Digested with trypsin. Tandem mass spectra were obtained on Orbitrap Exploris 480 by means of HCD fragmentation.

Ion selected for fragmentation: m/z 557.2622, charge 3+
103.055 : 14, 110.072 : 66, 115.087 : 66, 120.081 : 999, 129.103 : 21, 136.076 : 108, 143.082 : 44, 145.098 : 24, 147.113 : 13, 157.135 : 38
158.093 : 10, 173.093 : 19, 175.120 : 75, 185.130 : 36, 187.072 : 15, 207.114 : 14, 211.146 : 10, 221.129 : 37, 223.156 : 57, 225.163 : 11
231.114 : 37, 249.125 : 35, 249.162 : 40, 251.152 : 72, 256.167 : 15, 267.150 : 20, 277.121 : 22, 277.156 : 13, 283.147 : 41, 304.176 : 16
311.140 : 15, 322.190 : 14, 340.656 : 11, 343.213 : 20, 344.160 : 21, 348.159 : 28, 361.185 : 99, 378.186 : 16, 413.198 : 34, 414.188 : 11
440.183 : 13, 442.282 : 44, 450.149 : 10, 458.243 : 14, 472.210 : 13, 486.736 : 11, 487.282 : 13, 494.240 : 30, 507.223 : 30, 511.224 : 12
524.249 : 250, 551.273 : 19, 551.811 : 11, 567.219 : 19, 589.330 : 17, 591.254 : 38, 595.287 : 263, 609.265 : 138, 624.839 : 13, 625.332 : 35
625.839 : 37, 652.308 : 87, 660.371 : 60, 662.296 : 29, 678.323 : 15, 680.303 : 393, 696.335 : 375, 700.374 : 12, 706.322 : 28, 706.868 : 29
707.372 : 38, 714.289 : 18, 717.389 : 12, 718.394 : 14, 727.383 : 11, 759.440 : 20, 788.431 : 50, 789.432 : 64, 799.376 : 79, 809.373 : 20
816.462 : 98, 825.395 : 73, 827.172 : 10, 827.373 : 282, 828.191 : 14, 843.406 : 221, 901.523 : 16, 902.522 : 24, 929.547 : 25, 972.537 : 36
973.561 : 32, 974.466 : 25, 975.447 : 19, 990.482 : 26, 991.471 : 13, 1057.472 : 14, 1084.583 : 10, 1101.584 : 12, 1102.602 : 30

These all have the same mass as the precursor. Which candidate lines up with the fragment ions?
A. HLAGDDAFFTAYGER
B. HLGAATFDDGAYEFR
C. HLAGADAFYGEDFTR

Candidate A: HLAGDDAFFTAYGER. b and y ions matched to peaks: 15 for A, 3 for B and 3 for C.

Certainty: almost certain
Explained peaks: Imm-H = 110.072, Imm-F = 120.081, Imm-Y = 136.076, internal-TA-CO = 145.098, internal-LA-CO = 157.135, y1-NH3 = 158.093, internal-TA = 173.093, y1 = 175.120, internal-LA = 185.130, internal-DA = 187.072, internal-FT-CO = 221.129, a2 = 223.156, internal-FT-H2O = 231.114, internal-FT = 249.125, b2 = 251.152, b3-H2O = 304.176, b3 = 322.190, b7²⁺ = 340.656, y3-NH3 = 344.160, y3 = 361.185, y7-H2O²⁺ = 413.198, b8²⁺ = 414.188, y8-H2O²⁺ = 486.736, b5 = 494.240, y4-NH3 = 507.223, y4 = 524.249, b6-H2O = 591.254, y5 = 595.287, b6 = 609.265, a7 = 652.308, b7-H2O = 662.296, y6-H2O = 678.323, b7 = 680.303, y6 = 696.335, a8 = 799.376, y7-H2O = 825.395, b8 = 827.373, y7 = 843.406, y8 = 990.482, b10-H2O = 1057.472
Probably co-isolated: AALYFEAIAQQDAKK (3+), giving b2 = 143.082, y1 = 147.113, b3 = 256.167, y5 = 589.330, y6 = 717.389, y7 = 788.431